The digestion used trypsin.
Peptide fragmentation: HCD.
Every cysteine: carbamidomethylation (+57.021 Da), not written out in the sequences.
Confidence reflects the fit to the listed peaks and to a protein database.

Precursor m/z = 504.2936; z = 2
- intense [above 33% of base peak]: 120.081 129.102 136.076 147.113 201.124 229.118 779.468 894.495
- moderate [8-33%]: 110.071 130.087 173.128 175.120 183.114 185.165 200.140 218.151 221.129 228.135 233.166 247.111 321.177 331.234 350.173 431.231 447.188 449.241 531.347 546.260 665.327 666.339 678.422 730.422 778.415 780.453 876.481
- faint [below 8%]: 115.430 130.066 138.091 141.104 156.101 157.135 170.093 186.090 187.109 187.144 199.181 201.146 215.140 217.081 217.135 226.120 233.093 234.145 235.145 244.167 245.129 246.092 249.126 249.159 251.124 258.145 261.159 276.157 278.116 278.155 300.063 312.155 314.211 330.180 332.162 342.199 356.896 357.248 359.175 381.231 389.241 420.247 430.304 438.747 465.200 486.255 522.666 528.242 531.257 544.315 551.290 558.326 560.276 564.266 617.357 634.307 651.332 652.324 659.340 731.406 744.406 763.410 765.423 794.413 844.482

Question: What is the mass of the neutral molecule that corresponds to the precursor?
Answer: 1006.573 Da; that is (m/z − 1.00728) times 2.

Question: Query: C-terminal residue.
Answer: K, that is, lysine.

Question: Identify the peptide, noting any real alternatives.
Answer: IDTFTVIAK, probability 0.99

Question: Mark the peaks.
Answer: 147.113 -> y1, 218.151 -> y2, 331.234 -> y3, 430.304 -> y4, 531.347 -> y5, 678.422 -> y6, 779.468 -> y7, 894.495 -> y8, 229.118 -> b2, 129.102 -> y1-H2O, 130.087 -> y1-NH3, 200.140 -> y2-H2O, 314.211 -> y3-NH3, 381.231 -> y7-H2O(2+), 876.481 -> y8-H2O, 438.747 -> y8-H2O(2+), 312.155 -> b3-H2O, 560.276 -> b5-H2O, 659.340 -> b6-H2O, 201.124 -> a2, 217.081 -> internal DT, 221.129 -> internal TF-CO, 249.126 -> internal TF, 332.162 -> internal TFT-H2O, 350.173 -> internal TFT, 449.241 -> internal TFTV, 465.200 -> internal DTFT, 120.081 -> imm(F)

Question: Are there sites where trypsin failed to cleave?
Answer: No missed sites.

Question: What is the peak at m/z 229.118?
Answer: m/z 229.118 is identified as b2, representing the first 2 residues (ID), charge 1+.

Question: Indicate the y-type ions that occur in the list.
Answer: y1, y2, y3, y4, y5, y6, y7 and y8.

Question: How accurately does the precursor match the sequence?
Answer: Taking 504.2922 as the calculated m/z, the error equals +2.7 ppm.